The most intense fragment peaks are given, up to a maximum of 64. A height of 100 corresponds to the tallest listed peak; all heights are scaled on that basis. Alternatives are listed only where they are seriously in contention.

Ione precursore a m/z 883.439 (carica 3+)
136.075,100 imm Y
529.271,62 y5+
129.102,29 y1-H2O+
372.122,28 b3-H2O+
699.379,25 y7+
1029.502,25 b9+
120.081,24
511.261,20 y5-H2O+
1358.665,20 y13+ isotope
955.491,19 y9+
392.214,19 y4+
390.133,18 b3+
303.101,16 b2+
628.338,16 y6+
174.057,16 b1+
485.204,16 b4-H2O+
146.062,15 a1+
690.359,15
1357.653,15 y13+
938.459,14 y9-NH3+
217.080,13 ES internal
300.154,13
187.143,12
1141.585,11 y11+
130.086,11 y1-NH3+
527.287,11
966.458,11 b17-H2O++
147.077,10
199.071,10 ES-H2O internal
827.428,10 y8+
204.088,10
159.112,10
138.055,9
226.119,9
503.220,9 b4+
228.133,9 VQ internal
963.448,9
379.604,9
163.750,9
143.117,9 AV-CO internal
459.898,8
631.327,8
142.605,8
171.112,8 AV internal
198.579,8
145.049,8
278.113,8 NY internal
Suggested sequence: [Acetyl]-MESIKQGVNYVSESVQQAVHGTSK
Match probability: 99%
Modified residues: acetylation on the N-terminus | Elemental formula: C112H182N32O40S | Monoisotopic mass: 2647.2912 Da | Bond coverage: 13 of 23 | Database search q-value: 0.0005 | Neutral mass: 2647.295 Da

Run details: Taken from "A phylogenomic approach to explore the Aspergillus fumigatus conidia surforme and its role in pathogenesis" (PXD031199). The sample: material: conidial surface peptides (trypsin shaving); medium: potato dextrose agar. Peptides were generated by digestion with trypsin. The instrument was Q Exactive HF.